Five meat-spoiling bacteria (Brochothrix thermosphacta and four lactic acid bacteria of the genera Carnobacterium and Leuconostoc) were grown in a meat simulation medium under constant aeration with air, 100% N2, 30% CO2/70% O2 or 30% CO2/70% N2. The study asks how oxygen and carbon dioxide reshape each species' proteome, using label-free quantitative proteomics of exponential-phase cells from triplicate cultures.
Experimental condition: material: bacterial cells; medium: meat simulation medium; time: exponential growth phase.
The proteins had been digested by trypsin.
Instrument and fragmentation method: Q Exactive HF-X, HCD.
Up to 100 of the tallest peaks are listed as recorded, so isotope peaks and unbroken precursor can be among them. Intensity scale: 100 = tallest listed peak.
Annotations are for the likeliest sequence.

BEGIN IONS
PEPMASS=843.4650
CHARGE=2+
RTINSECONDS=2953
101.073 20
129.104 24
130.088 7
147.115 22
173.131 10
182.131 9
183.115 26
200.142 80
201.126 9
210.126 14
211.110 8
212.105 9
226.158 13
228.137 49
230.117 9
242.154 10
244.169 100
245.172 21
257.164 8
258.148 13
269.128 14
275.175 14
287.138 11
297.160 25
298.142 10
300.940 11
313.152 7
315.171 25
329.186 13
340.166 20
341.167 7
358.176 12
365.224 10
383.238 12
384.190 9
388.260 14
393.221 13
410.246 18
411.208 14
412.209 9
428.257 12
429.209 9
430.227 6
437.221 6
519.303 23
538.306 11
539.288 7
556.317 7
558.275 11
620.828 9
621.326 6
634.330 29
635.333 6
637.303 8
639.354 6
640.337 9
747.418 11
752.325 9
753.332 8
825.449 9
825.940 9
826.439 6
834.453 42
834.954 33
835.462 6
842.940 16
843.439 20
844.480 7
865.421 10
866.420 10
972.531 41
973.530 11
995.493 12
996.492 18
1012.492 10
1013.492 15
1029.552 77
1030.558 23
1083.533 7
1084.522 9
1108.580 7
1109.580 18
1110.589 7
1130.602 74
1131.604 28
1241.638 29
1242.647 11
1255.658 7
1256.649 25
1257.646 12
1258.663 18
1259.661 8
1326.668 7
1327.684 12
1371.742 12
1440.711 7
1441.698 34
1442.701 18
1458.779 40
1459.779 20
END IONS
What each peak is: 101.073 (a1+); 129.104 (y1-H2O+); 130.088 (y1-NH3+); 147.115 (y1+); 173.131 (int SL-CO); 183.115 (int SL-H2O); 200.142 (a2+); 201.126 (int SL); 210.126 (b2-H2O+); 211.110 (b2-NH3+); 212.105 (int QT-H2O); 228.137 (b2+); 230.117 (int QT); 242.154 (int LQ); 257.164 (y2-H2O+); 258.148 (y2-NH3+); 275.175 (y2+); 297.160 (b3-H2O+); 298.142 (b3-NH3+); 315.171 (b3+); 329.186 (int SLQ); 384.190 (int QTGP); 388.260 (y3+); 410.246 (b4-H2O+); 428.257 (b4+); 519.303 (y4+); 538.306 (b5-H2O+); 539.288 (b5-NH3+); 556.317 (b5+); 620.828 (y11-H2O++); 621.326 (y11-H2O++ isotope); 634.330 (y5+); 635.333 (y5+ isotope); 639.354 (b6-H2O+); 640.337 (b6-NH3+); 747.418 (y6+); 834.453 (precursor-H2O++); 834.954 (precursor-H2O++ isotope); 835.462 (precursor-H2O++ 2nd isotope); 972.531 (y8+); 973.530 (y8+ isotope); 1029.552 (y9+); 1030.558 (y9+ isotope); 1130.602 (y10+); 1131.604 (y10+ isotope); 1241.638 (y11-NH3+); 1242.647 (y11-NH3+ isotope); 1258.663 (y11+); 1259.661 (y11+ isotope); 1371.742 (y12+); 1458.779 (y13+); 1459.779 (y13+ isotope)
Best match: QVSLQTGPQIDMLQK
ID confidence: 90%
Modifications: none; Formula: C72H124N20O24S; Theoretical neutral mass: 1684.8818 Da; Share of listed intensity explained: 62%; Bonds covered: 12 of 14; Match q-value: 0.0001; Organism: Carnobacterium maltaromaticum; Precursor neutral mass: 1684.915 Da; Order taken from the database: Q1-V2, P8-Q9
Probable second peptide in the scan: AGGTAAFIDAEHALDPK, charge 2, m/z 842.43; its peaks: 244.169 (y2+); 287.138 (b4+); 358.176 (b5+); 995.493 (y9+); 1108.580 (y10+)